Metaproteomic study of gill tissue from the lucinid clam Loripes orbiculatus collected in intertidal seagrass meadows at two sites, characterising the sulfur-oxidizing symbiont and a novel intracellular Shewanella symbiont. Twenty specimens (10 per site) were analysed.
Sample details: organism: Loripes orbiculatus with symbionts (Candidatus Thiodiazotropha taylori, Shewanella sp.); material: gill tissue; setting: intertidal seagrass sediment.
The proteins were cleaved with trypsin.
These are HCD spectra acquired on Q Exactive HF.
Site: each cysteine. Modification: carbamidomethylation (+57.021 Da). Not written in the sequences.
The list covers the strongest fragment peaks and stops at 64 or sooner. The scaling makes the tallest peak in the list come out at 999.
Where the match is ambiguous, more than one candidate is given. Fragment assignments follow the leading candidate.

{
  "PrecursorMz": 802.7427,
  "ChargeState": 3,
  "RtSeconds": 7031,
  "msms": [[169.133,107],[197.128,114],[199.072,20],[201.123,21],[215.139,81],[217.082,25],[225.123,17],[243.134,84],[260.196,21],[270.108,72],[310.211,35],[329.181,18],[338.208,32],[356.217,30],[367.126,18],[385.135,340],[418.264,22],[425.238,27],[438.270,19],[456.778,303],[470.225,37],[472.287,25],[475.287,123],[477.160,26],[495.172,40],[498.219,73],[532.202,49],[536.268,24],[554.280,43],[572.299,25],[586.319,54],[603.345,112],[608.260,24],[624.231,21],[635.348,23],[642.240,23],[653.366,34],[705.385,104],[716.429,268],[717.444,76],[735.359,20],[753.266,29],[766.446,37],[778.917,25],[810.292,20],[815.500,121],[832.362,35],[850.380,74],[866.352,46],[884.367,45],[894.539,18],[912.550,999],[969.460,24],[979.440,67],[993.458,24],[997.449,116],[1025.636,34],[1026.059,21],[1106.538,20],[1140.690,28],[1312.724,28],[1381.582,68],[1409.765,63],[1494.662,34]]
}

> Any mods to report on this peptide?
No modification to report.

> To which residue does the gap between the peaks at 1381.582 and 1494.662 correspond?
The residue mass of leucine or isoleucine (L/I) is 113.084, which matches the gap of 113.080.

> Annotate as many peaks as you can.
int. PV-CO = 169.133 | int. PV = 197.128 | int. SE-H2O = 199.072 | y4-NH3++ = 201.123 | a2 = 215.139 | int. SE = 217.082 | b2-H2O = 225.123 | b2 = 243.134 | y2 = 260.196 | int. PGD = 270.108 | int. LPV = 310.211 | int. GSAL = 329.181 | b3-H2O = 338.208 | b3 = 356.217 | int. PGDD = 385.135 | y4 = 418.264 | b4-H2O = 425.238 | int. PVIQ = 438.270 | y9++ = 456.778 | y5 = 475.287 | int. SEYD = 495.172 | int. PGDDL = 498.219 | b5-H2O = 554.280 | y6-NH3 = 586.319 | y6 = 603.345 | y14++ = 705.385 | y7 = 716.429 | b6 = 735.359 | y15++ = 778.917 | y8 = 815.500 | b7-H2O = 832.362 | b7 = 850.380 | y9-H2O = 894.539 | y9 = 912.550 | a8 = 969.460 | b8-H2O = 979.440 | b8 = 997.449 | y10 = 1025.636 | b12 = 1381.582 | y14 = 1409.765 | b13 = 1494.662

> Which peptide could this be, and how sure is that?
ELLSEYDFPGDDLPVIQGSALK
Confidence in the match: 0.99
Other candidates: none